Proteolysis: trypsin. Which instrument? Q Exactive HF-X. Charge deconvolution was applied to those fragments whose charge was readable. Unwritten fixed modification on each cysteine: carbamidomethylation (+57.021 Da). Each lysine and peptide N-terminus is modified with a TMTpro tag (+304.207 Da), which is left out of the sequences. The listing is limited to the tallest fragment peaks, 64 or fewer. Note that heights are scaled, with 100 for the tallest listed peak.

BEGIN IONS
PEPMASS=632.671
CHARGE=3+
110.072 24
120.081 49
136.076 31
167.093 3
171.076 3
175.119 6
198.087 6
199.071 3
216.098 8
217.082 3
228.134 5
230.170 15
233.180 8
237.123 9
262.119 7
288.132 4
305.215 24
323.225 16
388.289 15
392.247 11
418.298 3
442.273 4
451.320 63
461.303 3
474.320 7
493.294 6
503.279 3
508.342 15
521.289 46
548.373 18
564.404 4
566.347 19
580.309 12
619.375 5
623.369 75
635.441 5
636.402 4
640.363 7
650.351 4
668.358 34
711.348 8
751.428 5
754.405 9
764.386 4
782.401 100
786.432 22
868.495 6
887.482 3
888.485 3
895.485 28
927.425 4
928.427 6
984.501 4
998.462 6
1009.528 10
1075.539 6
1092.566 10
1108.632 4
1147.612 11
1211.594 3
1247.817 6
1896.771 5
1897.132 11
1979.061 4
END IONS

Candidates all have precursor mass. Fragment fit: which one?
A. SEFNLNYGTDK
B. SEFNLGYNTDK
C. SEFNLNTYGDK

Option C, SEFNLNTYGDK. b and y ions matched to peaks: 9 for A, 7 for B and 11 for C.

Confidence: high, 99%
Fragment annotation:
m/z 451.32: y1
m/z 566.35: y2
m/z 623.37: y3
m/z 786.43: y4
m/z 887.48: y5
m/z 392.25: b1
m/z 521.29: b2
m/z 668.36: b3
m/z 782.40: b4
m/z 895.49: b5
m/z 1009.53: b6
m/z 984.50: y6-NH3
m/z 503.28: b2-H2O
m/z 650.35: b3-H2O
m/z 764.39: b4-H2O
m/z 1092.57: b7-H2O
m/z 493.29: a2
m/z 640.36: a3
m/z 754.41: a4
m/z 198.09: internal-NT-H2O
m/z 216.10: internal-NT
m/z 228.13: internal-NL
m/z 262.12: internal-FN
m/z 120.08: F immonium
m/z 136.08: Y immonium
m/z 305.22: intact tag
m/z 888.49: y5 iso1